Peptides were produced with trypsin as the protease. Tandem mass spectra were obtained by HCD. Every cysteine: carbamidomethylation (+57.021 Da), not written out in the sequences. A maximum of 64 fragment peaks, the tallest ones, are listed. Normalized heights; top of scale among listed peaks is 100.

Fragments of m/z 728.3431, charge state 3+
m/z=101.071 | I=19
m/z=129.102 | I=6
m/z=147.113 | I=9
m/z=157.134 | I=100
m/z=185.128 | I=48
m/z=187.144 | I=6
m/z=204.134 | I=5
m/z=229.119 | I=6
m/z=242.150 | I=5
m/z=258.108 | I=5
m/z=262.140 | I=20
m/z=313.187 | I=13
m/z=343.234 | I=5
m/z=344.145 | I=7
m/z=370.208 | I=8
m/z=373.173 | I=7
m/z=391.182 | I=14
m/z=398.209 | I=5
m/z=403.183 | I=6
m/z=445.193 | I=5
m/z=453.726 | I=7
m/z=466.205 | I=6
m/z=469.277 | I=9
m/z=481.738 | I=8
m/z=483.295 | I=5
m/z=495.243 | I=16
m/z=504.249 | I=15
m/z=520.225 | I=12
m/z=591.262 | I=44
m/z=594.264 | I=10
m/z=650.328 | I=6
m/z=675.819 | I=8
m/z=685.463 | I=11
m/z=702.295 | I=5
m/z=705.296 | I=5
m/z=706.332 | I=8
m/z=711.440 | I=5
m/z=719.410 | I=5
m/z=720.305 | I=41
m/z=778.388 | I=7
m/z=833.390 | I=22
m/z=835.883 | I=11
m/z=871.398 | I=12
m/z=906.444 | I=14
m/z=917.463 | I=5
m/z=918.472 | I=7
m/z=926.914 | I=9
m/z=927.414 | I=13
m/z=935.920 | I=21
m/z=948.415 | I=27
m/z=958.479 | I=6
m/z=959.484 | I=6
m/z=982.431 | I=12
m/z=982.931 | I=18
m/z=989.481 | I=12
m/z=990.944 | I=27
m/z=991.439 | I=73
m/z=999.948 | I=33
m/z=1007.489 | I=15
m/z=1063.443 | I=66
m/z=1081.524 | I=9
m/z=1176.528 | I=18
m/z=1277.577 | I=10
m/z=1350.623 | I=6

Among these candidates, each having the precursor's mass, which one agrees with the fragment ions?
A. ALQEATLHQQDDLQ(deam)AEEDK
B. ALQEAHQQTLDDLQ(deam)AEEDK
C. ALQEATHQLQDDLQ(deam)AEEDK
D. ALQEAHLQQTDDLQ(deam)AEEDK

Answer: B
In terms of matched b and y ions, the counts are 17 for A, 25 for B, 17 for C and 18 for D.

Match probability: 0.99
Peak labels:
a2 157.134
y17-NH3++ 991.439
y9 1063.443
b2 185.128
y5 591.262
y6 720.305
y17++ 999.948
y8 948.415
y17-H2O++ 990.944
y7 833.390
y16++ 935.920
y2 262.140
immonium Q 101.071
y10 1176.528
b9-H2O++ 495.243
b9++ 504.249
b9 1007.489
b8 906.444
y3 391.182
b3 313.187
y16-NH3++ 927.414
y15++ 871.398
b9-H2O 989.481
y4 520.225
y14++ 835.883
y11 1277.577
y1 147.113
y16-H2O++ 926.914
b12++ 675.819
y3-H2O 373.173
LDD internal 344.145
b7 778.388
b8++ 453.726
y1-H2O 129.102
LD internal 229.119
b6 650.328
QEAH internal 466.205
b12 1350.623
y6-H2O 702.295
QE internal 258.108
TLDD internal 445.193
LQ internal 242.150